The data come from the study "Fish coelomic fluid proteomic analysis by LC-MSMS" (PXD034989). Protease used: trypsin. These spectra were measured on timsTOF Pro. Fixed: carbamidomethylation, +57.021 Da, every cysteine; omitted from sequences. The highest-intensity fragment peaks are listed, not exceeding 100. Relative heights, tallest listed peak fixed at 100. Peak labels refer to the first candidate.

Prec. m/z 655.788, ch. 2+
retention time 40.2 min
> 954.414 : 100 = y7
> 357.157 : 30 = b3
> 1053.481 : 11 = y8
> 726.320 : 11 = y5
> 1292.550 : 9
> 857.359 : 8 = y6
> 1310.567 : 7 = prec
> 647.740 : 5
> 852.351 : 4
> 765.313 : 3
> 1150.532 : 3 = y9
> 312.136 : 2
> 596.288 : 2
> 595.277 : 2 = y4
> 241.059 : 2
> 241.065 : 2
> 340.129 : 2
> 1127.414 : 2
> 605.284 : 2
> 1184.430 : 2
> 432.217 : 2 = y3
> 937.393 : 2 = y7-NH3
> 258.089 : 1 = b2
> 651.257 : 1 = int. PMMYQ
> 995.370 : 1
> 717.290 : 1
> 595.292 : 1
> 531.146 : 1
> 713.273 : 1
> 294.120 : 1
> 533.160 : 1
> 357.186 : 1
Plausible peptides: {"CPVPMMYQER": "near certain, 99%"}
Elemental formula: C55H87N15O16S3
Matched intensity: 79%
Residues whose order the peaks leave open: Q8-R10